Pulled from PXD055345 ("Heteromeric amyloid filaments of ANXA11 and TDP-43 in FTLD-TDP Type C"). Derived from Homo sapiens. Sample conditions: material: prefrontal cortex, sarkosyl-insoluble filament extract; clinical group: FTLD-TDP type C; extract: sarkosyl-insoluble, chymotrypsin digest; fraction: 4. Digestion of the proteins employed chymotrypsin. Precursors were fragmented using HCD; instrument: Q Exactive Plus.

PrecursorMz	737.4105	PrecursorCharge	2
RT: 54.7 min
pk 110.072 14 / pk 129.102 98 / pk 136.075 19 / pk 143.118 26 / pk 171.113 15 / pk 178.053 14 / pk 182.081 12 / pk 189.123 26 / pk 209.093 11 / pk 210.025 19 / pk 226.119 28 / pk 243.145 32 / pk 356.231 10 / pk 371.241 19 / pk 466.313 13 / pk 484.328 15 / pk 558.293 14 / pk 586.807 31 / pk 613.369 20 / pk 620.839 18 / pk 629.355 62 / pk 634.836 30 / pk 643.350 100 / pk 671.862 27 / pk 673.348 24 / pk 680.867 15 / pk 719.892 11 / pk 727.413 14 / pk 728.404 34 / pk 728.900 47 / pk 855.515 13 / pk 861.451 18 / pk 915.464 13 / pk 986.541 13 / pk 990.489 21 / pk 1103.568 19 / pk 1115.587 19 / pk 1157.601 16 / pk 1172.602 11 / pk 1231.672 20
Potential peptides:
#1 KNKLENKMEGIGL [0.99]
PTMs: none; Molecular formula: C63H112N18O20S; Calculated mass: 1472.8021 Da; Error: +2.9 ppm; Matched intensity: 65%; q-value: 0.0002; Source protein: PRA1 family protein 3 (ARL6IP5, O75915); Location: 145-157; Protein's organism: Homo sapiens
Fragment ions: 171.113 is y2-H2O, 189.123 is y2, 226.119 is b2-NH3, 243.145 is b2, 356.231 is NKL internal, 371.241 is b3, 466.313 is b4-H2O, 484.328 is b4, 558.293 is b9²⁺, 586.807 is b10²⁺, 613.369 is b5, 634.836 is b11-NH3²⁺, 643.350 is b11²⁺, 671.862 is b12²⁺, 673.348 is y12²⁺, 727.413 is b6, 728.404 is prec-H2O²⁺, 728.900 is prec-NH3²⁺, 855.515 is b7, 861.451 is y8, 986.541 is b8, 990.489 is y9, 1103.568 is y10, 1115.587 is b9, 1172.602 is b10, 1231.672 is y11